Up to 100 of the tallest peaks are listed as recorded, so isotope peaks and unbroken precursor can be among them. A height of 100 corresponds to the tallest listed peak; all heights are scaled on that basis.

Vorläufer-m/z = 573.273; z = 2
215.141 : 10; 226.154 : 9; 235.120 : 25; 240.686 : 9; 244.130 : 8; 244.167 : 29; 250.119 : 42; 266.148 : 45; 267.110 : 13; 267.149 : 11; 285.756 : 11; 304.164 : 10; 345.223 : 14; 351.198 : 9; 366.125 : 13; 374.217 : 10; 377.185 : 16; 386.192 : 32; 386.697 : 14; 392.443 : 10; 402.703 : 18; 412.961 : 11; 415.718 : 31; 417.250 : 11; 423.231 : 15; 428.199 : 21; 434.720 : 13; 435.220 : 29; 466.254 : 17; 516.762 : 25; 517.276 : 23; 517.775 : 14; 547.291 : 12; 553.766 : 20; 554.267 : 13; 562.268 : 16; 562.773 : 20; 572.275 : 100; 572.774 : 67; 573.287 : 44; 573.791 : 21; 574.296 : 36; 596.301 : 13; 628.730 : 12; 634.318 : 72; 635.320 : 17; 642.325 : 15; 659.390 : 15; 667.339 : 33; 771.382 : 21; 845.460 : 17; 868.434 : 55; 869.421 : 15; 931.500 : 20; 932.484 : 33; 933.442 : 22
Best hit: NYPHSSDAVR [confident, 99%]
PTMs: none; Formula: C48H72N16O17; Calculated monoisotopic mass: 1144.5261 Da; Share of listed intensity explained: 24%; Cleavages seen: 5 of 9; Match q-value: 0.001; From protein: folate gamma-glutamyl hydrolase (LOC113521186, A0A6J1X773); Protein positions: 310-319; Species: Galleria mellonella; Neutral mass: 1144.531 Da
Ion assignments: y(6)+ at 634.32; y(8)+ at 868.43; a(2)+ at 250.12; y(7)++ at 386.19; y(7)+ at 771.38; y(6)+ M+1 at 635.32; y(7)-H2O++ at 377.19; y(7)++ M+1 at 386.70; y(3)+ at 345.22; y(8)++ at 434.72; y(5)+ at 547.29

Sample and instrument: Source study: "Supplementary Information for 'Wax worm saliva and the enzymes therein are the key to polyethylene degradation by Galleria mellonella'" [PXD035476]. The material is from Galleria mellonella. Saliva diluted in Tris-Cl/NaCl/DTT/glycerol buffer; tryptic peptides separated on Easy-nLC 1000 with PepMap C18 (15 cm), 60 min gradient; Q Exactive HF, data-dependent top-15 HCD, positive mode; Sequest/Proteome Discoverer search. Sample details: material: saliva; time: larva; medium: beeswax. Peptides were produced with trypsin as the protease. The experiment used Q Exactive HF as its mass spectrometer.